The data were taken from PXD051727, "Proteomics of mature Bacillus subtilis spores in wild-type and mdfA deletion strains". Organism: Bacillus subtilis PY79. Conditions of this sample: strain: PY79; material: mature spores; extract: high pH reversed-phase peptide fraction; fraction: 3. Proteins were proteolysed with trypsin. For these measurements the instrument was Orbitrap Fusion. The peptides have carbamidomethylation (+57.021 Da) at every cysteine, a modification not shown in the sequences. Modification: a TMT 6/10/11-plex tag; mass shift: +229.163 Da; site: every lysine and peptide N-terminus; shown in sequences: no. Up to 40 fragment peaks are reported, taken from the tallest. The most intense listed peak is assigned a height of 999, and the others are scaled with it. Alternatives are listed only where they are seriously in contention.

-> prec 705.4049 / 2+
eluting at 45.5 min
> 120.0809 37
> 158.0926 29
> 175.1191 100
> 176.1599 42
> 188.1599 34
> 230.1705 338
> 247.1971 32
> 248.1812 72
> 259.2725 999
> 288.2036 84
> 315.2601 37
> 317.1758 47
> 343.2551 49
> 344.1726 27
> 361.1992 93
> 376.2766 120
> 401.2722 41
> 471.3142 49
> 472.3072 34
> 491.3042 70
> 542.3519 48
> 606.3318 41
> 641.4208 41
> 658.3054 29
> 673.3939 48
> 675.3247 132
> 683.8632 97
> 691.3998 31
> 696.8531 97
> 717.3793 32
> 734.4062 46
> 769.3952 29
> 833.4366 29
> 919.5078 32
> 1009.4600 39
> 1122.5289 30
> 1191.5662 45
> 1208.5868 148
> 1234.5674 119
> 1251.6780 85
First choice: IQAVYDDK - strong, 90%
Modified residues: only the fixed ones; Chemical formula: C58[13C]8H106N12[15N]2O19; Precursor error: -1.1 ppm; Explained intensity: 24%; Bond coverage: 7 of 7; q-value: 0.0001; Source protein: Probable inactive metalloprotease YmfF (ymfF, O31764); Protein positions: 146-153; Stretches of unproven order: none
Fragment matches: 376.2766 y(1) +K | 491.3042 y(2) +D | 606.3318 y(3) +D | 769.3952 y(4) +Y | 343.2551 b(1) +I | 471.3142 b(2) +Q | 542.3519 b(3) +A | 641.4208 b(4) +V | 919.5078 b(6) +YD | 315.2601 a(1) | 230.1705 cleaved tag